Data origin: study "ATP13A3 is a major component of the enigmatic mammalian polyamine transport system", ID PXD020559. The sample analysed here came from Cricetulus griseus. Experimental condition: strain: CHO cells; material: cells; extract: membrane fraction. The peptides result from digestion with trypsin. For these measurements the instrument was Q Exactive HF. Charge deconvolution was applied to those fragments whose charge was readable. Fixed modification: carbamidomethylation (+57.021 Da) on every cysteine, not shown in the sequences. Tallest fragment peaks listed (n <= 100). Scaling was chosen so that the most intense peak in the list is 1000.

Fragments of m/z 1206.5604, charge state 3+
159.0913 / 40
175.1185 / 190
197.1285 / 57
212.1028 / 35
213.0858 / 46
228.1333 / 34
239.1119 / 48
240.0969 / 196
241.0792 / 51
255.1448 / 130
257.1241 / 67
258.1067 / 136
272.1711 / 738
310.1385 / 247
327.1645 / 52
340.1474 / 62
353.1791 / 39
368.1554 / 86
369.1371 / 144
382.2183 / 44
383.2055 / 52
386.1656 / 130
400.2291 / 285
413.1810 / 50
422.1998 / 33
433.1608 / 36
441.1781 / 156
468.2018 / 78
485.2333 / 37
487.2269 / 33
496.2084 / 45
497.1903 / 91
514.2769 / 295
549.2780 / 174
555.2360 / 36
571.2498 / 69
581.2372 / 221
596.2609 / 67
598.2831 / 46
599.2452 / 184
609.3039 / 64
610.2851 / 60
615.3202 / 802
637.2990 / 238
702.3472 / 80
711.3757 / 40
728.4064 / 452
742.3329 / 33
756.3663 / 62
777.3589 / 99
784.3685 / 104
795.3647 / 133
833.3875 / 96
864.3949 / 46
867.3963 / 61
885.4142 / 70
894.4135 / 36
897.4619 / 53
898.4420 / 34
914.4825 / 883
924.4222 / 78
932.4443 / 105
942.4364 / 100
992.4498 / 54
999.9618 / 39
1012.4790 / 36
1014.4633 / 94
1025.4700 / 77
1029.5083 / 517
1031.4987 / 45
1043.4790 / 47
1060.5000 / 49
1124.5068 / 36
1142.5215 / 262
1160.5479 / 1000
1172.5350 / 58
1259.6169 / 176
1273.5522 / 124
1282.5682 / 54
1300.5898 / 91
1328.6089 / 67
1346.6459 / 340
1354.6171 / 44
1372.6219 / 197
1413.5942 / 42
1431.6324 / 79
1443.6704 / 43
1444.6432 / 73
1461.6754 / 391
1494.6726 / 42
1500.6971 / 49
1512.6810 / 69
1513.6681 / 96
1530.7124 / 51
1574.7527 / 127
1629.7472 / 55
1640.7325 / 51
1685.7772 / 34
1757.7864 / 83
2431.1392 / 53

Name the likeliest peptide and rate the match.
#1 GTPPDMPVFTEQMVQQEQLDSVMDWLTNQPR	99%

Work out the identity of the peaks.
175.12 = y1 | 272.17 = y2 | 400.23 = y3 | 514.28 = y4 | 615.32 = y5 | 728.41 = y6 | 914.48 = y7 | 1029.51 = y8 | 1160.55 = y9 | 1259.62 = y10 | 1346.65 = y11 | 1461.68 = y12 | 1574.75 = y13 | 353.18 = b4 | 468.20 = b5 | 599.25 = b6 | 795.36 = b8 | 942.44 = b9 | 1043.48 = b10 | 1172.54 = b11 | 1300.59 = b12 | 1431.63 = b13 | 1530.71 = b14 | 255.14 = y2-NH3 | 382.22 = y3-H2O | 383.21 = y3-NH3 | 598.28 = y5-NH3 | 711.38 = y6-NH3 | 897.46 = y7-NH3 | 1012.48 = y8-NH3 | 1142.52 = y9-H2O | 1443.67 = y12-H2O | 1444.64 = y12-NH3 | 1685.78 = y14-NH3 | 581.24 = b6-H2O | 777.36 = b8-H2O | 924.42 = b9-H2O | 1025.47 = b10-H2O | 1282.57 = b12-H2O | 1413.59 = b13-H2O | 1512.68 = b14-H2O | 1513.67 = b14-NH3 | 1640.73 = b15-H2O | 228.13 = a3 | 571.25 = a6 | 197.13 = internal PV | 213.09 = internal PD | 240.10 = internal EQ-H2O | 257.12 = internal QQ | 258.11 = internal EQ | 310.14 = internal PPD | 368.16 = internal QQE-H2O | 386.17 = internal QQE | 441.18 = internal PPDM | 485.23 = internal VQQE | 637.30 = internal PPDMPV | 702.35 = internal PVFTEQ | 159.09 = Imm-W

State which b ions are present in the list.
b4, b5, b6, b8, b9, b10, b11, b12, b13 and b14.

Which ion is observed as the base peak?
The peak at m/z 1160.5479 belongs to y9, i.e. the last 9 residues (MDWLTNQPR), charge 1+.